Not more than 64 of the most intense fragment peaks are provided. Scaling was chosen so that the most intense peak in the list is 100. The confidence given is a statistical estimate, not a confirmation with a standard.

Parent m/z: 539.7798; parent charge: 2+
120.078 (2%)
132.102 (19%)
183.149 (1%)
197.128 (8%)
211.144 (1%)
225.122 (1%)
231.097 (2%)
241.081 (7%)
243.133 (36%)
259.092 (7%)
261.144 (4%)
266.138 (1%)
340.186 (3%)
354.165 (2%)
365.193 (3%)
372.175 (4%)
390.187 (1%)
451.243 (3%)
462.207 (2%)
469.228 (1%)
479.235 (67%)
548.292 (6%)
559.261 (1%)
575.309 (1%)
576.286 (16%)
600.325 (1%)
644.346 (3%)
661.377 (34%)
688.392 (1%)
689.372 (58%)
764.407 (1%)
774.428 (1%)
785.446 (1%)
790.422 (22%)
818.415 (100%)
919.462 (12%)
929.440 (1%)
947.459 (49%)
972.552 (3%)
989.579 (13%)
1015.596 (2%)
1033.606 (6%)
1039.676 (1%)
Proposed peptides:
  (-17.03)-QPRNPLEEL - 99%
Mods: cyclisation to pyroglutamate on the N-terminus
Formula: C47H75N13O16
Calculated monoisotopic mass: 1077.5455 Da
Error: -0.4 ppm
Bonds covered: 6 of 8
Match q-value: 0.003
Protein: Tastin (TROAP, Q12815)
Protein's organism: Homo sapiens
Observed mass: 1077.545 Da
Residues whose order the peaks leave open: Q1-R3
Identified fragments: y1 = 132.10 | int. PL-28 = 183.15 | int. PL = 211.14 | int. EE-28 = 231.10 | int. EE-18 = 241.08 | y2-18 = 243.13 | int. EE = 259.09 | y2 = 261.14 | int. PLE = 340.19 | b3 = 365.19 | y3-18 = 372.18 | y3 = 390.19 | a4 = 451.24 | b4-17 = 462.21 | int. PLEE = 469.23 | b4 = 479.24 | a5 = 548.29 | b5-17 = 559.26 | b5 = 576.29 | y5 = 600.33 | a6 = 661.38 | b6 = 689.37 | a7 = 790.42 | b7 = 818.42 | a8 = 919.46 | b8-18 = 929.44 | b8 = 947.46

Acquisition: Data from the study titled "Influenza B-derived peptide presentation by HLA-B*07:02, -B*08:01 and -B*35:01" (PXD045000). Origin (species): Homo sapiens. Conditions of this sample: strain: C1R.B*07:02; material: B-lymphoblastoid cells; genotype: transfected with HLA-B*07:02; treatment: uninfected; extract: HLA class I peptides immunopurified with W6/32 antibody; fraction: pool 1. These are peptides measured without any protease digest. The measurements were made on Q Exactive.